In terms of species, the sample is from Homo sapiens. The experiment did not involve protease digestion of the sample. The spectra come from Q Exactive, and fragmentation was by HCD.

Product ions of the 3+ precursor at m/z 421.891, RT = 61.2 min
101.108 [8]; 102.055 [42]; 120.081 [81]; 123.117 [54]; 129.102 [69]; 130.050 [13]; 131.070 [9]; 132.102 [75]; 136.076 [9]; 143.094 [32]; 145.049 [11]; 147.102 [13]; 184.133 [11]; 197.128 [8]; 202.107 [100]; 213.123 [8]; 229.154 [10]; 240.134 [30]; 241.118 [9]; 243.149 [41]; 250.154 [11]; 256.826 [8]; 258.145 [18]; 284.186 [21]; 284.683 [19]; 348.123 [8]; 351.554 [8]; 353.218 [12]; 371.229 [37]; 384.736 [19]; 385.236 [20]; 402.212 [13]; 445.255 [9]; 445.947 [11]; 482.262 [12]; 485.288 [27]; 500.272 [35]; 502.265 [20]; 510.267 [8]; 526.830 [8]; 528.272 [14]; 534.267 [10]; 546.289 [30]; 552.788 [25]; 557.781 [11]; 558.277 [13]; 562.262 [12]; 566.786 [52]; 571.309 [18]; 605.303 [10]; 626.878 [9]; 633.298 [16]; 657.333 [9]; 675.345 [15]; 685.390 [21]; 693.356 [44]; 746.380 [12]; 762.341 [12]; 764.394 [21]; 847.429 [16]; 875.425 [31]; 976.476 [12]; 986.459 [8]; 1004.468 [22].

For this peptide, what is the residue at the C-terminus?
Leucine or isoleucine [L/I].

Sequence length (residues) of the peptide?
The peptide has 10 residues.

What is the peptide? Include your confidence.
KELEAFREEL (prob. 99%)

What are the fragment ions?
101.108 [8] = a1; 102.055 [42] = E immonium; 120.081 [81] = F immonium; 123.117 [54] = n/a; 129.102 [69] = n/a; 130.050 [13] = n/a; 131.070 [9] = n/a; 132.102 [75] = y1; 136.076 [9] = n/a; 143.094 [32] = n/a; 145.049 [11] = n/a; 147.102 [13] = n/a; 184.133 [11] = n/a; 197.128 [8] = n/a; 202.107 [100] = n/a; 213.123 [8] = n/a; 229.154 [10] = n/a; 240.134 [30] = b2-H2O; 241.118 [9] = b2-NH3; 243.149 [41] = n/a; 250.154 [11] = n/a; 256.826 [8] = n/a; 258.145 [18] = b2; 284.186 [21] = n/a; 284.683 [19] = n/a; 348.123 [8] = n/a; 351.554 [8] = n/a; 353.218 [12] = b3-H2O; 371.229 [37] = b3; 384.736 [19] = n/a; 385.236 [20] = n/a; 402.212 [13] = n/a; 445.255 [9] = n/a; 445.947 [11] = n/a; 482.262 [12] = b4-H2O; 485.288 [27] = n/a; 500.272 [35] = b4; 502.265 [20] = b8²⁺; 510.267 [8] = n/a; 526.830 [8] = n/a; 528.272 [14] = y4-H2O; 534.267 [10] = n/a; 546.289 [30] = y4; 552.788 [25] = n/a; 557.781 [11] = b9-H2O²⁺; 558.277 [13] = b9-NH3²⁺; 562.262 [12] = internal-FREE; 566.786 [52] = b9²⁺; 571.309 [18] = b5; 605.303 [10] = n/a; 626.878 [9] = n/a; 633.298 [16] = n/a; 657.333 [9] = n/a; 675.345 [15] = y5-H2O; 685.390 [21] = n/a; 693.356 [44] = y5; 746.380 [12] = y6-H2O; 762.341 [12] = n/a; 764.394 [21] = y6; 847.429 [16] = n/a; 875.425 [31] = y7-H2O; 976.476 [12] = n/a; 986.459 [8] = n/a; 1004.468 [22] = n/a.

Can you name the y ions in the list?
y1, y4, y5 and y6.

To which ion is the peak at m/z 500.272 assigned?
The ion b4 gives the peak at m/z 500.272; it corresponds to the first 4 residues (KELE), charge 1+.